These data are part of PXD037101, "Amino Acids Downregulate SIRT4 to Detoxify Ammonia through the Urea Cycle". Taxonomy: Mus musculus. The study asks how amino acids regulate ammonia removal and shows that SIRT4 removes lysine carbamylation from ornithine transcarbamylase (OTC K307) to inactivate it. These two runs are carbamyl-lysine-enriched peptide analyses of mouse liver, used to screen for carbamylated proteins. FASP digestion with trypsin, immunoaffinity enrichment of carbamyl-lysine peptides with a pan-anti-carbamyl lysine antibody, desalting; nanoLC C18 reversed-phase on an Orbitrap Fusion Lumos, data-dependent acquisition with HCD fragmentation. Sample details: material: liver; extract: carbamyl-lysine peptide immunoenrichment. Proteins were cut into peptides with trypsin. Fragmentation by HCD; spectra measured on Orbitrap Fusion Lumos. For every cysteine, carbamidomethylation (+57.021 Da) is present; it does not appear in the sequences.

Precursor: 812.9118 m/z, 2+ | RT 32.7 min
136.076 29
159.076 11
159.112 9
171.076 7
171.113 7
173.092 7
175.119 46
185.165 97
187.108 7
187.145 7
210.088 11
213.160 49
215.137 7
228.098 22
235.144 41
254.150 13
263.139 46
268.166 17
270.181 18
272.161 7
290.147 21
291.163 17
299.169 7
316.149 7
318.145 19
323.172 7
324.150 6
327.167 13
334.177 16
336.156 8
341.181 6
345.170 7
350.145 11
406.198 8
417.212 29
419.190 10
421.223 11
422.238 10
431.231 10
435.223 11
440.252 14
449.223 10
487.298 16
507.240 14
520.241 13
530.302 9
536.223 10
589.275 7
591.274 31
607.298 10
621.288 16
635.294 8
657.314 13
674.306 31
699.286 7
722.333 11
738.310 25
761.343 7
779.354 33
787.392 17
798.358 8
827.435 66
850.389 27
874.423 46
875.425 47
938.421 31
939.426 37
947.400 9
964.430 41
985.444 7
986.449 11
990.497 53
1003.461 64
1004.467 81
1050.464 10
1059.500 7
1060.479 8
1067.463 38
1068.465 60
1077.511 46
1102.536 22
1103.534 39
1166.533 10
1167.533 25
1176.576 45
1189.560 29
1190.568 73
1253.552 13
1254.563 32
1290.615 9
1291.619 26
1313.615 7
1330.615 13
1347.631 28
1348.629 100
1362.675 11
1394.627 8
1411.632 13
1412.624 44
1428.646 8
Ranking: {"VYATILNAGTNTDGSK": "high, 99%"}
Monoisotopic mass: 1623.8104 Da | Precursor mass error: -0.8 ppm | Species: Mus musculus | Measured neutral mass: 1623.809 Da
Ions assigned: 136.076 Y immonium; 235.144 a2; 263.139 b2; 291.163 y3; 334.177 b3; 406.198 y4; 417.212 b4-H2O; 435.223 b4; 507.240 y5; 530.302 b5-H2O; 621.288 y6; 722.333 y7; 761.343 y8-H2O; 779.354 y8; 850.389 y9; 947.400 y10-NH3; 964.430 y10; 1059.500 y11-H2O; 1060.479 y11-NH3; 1077.511 y11; 1362.675 y14